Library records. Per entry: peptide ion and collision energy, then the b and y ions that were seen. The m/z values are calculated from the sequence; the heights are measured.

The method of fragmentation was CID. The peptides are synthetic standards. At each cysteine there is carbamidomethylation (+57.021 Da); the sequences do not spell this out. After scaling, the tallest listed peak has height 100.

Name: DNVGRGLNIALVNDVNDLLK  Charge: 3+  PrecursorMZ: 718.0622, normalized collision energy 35
[230.08,2] b2
[260.20,8] y2
[329.15,3] b3
[356.69,2] b7++
[373.28,3] y3
[386.17,1] b4
[413.71,3] b8++
[465.75,5] y8++
[470.25,11] b9++
[488.31,16] y4
[505.77,55] b10++
[515.28,14] y9++
[542.27,4] b5
[562.31,100] b11++
[571.82,18] y10++
[599.29,11] b6
[602.35,21] y5
[607.34,6] y11++
[611.85,49] b12++
[663.89,5] y12++
[668.87,23] b13++
[701.42,38] y6
[712.37,2] b7
[726.38,6] b14++
[775.92,13] b15++
[777.45,3] y14++
[805.96,2] y15++
[816.45,30] y7
[826.42,9] b8
[832.94,15] b16++
[884.01,5] y16++
[890.45,7] b17++
[912.52,12] y17++
[930.49,93] y8
[939.50,15] b9
[946.99,17] b18++
[962.05,3] y18++
[1003.54,65] b19++
[1010.54,27] b10
[1019.08,4] y19++
[1029.56,34] y9
[1123.62,18] b11
[1142.64,15] y10
[1213.68,3] y11
[1222.69,4] b12

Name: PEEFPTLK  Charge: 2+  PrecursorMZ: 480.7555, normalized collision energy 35
[147.11,5] y1
[227.10,39] b2
[229.65,1] y4++
[260.20,5] y2
[356.15,22] b3
[361.24,3] y3
[367.71,2] y6++
[432.23,2] y7++
[458.30,32] y4
[503.21,11] b4
[600.27,2] b5
[605.37,35] y5
[701.31,8] b6
[734.41,100] y6
[814.40,8] b7
[863.45,40] y7

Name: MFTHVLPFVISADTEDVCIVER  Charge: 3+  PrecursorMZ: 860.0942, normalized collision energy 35
[304.16,6] y2
[403.23,31] y3
[516.31,21] y4
[517.22,7] b4
[536.79,3] b9++
[560.77,1] y9++
[593.33,5] b10++
[616.29,2] b5
[636.84,4] b11++
[653.80,3] y11++
[672.36,4] b12++
[676.34,24] y5
[697.32,3] y12++
[729.38,9] b6
[753.86,4] y13++
[775.41,6] y6
[780.40,14] b14++
[803.39,3] y14++
[826.43,3] b7
[844.92,8] b15++
[890.44,11] y7
[902.43,9] b16++
[925.45,12] y16++
[951.97,34] b17++
[973.50,4] b8
[1019.48,9] y8
[1031.98,43] b18++
[1072.56,7] b9
[1088.53,100] b19++
[1120.53,4] y9
[1138.06,37] b20++
[1185.65,4] b10
[1202.58,13] b21++
[1235.56,6] y10
[1272.68,2] b11
[1306.59,1] y11
[1343.72,1] b12

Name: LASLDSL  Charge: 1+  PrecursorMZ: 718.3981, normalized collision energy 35
[219.13,3] y2
[272.16,13] b3
[334.16,7] y3
[385.24,16] b4
[447.24,12] y4
[500.27,100] b5
[534.28,58] y5
[587.30,69] b6
[605.31,11] y6

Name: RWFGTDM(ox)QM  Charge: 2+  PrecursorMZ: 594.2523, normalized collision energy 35
[278.12,18] y2
[343.19,48] b2
[382.18,3] b6++
[425.15,21] y3
[455.70,31] b7++
[490.26,78] b3
[519.73,100] b8++
[540.18,35] y4
[547.28,30] b4
[641.23,8] y5
[648.33,58] b5
[698.25,45] y6
[763.35,37] b6
[845.32,39] y7
[910.39,46] b7
[1038.45,34] b8

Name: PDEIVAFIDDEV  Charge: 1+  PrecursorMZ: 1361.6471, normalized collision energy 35
[455.21,14] b4
[554.28,19] b5
[590.27,3] y5
[625.32,26] b6
[737.34,7] y6
[772.39,84] b7
[808.37,16] y7
[885.47,63] b8
[907.44,7] y8
[1000.50,36] b9
[1020.52,3] y9
[1115.53,45] b10
[1149.57,3] y10
[1244.57,100] b11
[1264.59,1] y11

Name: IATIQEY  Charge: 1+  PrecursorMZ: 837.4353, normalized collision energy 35
[286.18,4] b3
[311.12,1] y2
[399.26,7] b4
[439.18,39] y3
[527.32,33] b5
[552.27,7] y4
[653.31,20] y5
[656.36,100] b6
[724.35,2] y6

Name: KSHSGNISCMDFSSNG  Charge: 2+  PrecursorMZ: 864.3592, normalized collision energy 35
[277.11,2] y3
[353.19,5] b3
[364.15,6] y4
[440.23,2] b4
[497.25,3] b5
[511.21,14] y5
[609.26,12] b11++
[611.29,8] b6
[626.24,9] y6
[682.79,18] b12++
[724.37,45] b7
[726.31,32] b13++
[756.80,3] y14++
[757.28,10] y7
[769.82,26] b14++
[800.31,100] y15++
[811.41,19] b8
[826.84,77] b15++
[917.31,8] y8
[971.44,12] b9
[1004.34,20] y9
[1102.48,23] b10
[1117.43,5] y10
[1217.50,47] b11
[1231.47,1] y11
[1288.49,2] y12
[1364.57,28] b12
[1375.53,6] y13
[1451.60,10] b13
[1512.58,5] y14
[1538.64,2] b14
[1599.62,3] y15

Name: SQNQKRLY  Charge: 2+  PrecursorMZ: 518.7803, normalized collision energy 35
[182.08,12] y1
[216.10,53] b2
[295.17,15] y2
[330.14,15] b3
[354.21,15] y5++
[371.70,41] b6++
[411.24,97] y6++
[428.24,74] b7++
[451.27,88] y3
[458.20,32] b4
[475.26,21] y7++
[579.36,62] y4
[586.29,6] b5
[707.42,50] y5
[742.40,26] b6
[821.46,100] y6
[855.48,3] b7

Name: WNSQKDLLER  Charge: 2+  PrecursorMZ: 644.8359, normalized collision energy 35
[301.13,17] b2
[304.16,13] y2
[380.17,1] b6++
[387.23,9] y6++
[388.16,10] b3
[417.25,28] y3
[436.72,1] b7++
[451.26,5] y7++
[493.26,1] b8++
[494.77,61] y8++
[516.22,12] b4
[530.33,100] y4
[551.80,65] y9++
[557.78,22] b9++
[759.34,26] b6
[773.45,52] y6
[872.43,6] b7
[901.51,32] y7
[985.51,7] b8
[988.54,91] y8
[1102.59,7] y9
[1114.55,33] b9

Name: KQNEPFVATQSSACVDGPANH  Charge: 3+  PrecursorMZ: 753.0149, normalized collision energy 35
[248.12,1] y5++
[270.12,3] y2
[341.16,3] y3
[355.17,1] y7++
[371.20,2] b3
[372.69,3] b6++
[422.22,5] b7++
[435.18,8] y8++
[438.21,25] y4
[457.74,5] b8++
[470.70,2] y9++
[495.23,53] y5
[500.25,12] b4
[508.26,13] b9++
[514.22,3] y10++
[557.73,5] y11++
[572.29,15] b10++
[597.30,6] b5
[610.26,71] y6
[615.81,30] b11++
[621.76,7] y12++
[659.33,19] b12++
[672.29,18] y13++
[694.84,43] b13++
[707.80,20] y14++
[709.33,33] y7
[744.37,17] b6
[757.34,5] y15++
[774.86,28] b14++
[824.39,44] b15++
[843.44,27] b7
[869.36,57] y8
[879.40,17] y17++
[881.91,100] b16++
[910.42,38] b17++
[914.47,25] b8
[940.39,31] y9
[943.92,2] y18++
[958.94,3] b18++
[994.46,11] b19++
[1000.94,3] y19++
[1015.52,9] b9
[1027.43,27] y10
[1051.48,10] b20++
[1064.97,5] y20++
[1114.46,19] y11
[1143.58,8] b10
[1230.61,5] b11
[1242.52,3] y12
[1317.64,3] b12
[1343.56,2] y13
[1388.68,2] b13

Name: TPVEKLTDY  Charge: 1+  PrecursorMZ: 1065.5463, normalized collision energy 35
[427.22,10] b4
[511.24,2] y4
[555.31,22] b5
[639.33,12] y5
[668.40,43] b6
[768.38,17] y6
[769.45,31] b7
[867.45,6] y7
[884.47,100] b8
[964.50,2] y8

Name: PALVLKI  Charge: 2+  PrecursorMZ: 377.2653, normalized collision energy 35
[132.10,14] y1
[169.10,49] b2
[236.68,1] y4++
[260.20,16] y2
[282.18,37] b3
[311.72,18] b6++
[381.25,15] b4
[472.35,34] y4
[494.33,61] b5
[585.43,100] y5
[622.43,34] b6
[656.47,29] y6